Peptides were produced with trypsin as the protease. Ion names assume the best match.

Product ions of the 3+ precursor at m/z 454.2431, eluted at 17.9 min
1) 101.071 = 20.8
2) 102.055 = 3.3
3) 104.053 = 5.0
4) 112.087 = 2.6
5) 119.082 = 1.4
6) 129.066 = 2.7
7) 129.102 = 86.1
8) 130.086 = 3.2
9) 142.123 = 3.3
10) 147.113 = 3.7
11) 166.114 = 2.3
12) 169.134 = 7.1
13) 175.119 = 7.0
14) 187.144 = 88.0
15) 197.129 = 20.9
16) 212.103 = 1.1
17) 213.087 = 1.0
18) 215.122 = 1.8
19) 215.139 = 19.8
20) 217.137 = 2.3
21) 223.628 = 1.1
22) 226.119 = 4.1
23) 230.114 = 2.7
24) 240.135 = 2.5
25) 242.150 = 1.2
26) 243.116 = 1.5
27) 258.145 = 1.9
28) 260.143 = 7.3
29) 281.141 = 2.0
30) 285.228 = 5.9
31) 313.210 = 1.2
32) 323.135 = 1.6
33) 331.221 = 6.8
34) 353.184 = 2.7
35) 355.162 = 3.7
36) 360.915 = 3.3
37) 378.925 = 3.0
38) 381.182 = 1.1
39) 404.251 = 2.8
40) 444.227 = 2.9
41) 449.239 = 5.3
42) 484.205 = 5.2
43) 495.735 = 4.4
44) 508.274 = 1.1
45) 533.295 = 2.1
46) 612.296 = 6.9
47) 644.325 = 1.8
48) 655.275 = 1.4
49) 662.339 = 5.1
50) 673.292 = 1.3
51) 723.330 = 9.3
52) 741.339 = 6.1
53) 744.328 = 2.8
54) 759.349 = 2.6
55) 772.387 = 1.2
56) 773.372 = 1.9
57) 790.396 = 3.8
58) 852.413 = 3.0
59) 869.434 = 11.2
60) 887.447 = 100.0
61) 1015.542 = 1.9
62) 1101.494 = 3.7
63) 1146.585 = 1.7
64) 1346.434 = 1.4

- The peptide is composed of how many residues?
  11 amino acid residues.

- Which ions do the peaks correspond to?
  101.071 Imm-Q, 102.055 Imm-E, 104.053 Imm-M, 129.102 y1-H2O, 130.086 y1-NH3, 147.113 y1, 187.144 a2, 197.129 b2-H2O, 215.139 b2, 226.119 int PQ, 258.145 y2-H2O, 260.143 int MK, 355.162 int PQE, 404.251 y3, 444.227 y7^2, 484.205 int PQEE, 508.274 y8^2, 533.295 y4, 612.296 int PQEEK, 644.325 y5-H2O, 662.339 y5, 741.339 int PQEEKE, 772.387 y6-H2O, 773.372 y6-NH3, 790.396 y6, 869.434 y7-H2O, 887.447 y7, 1015.542 y8, 1146.585 y9

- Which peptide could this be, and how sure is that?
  {"TLMKPQEEKEK": "99%"}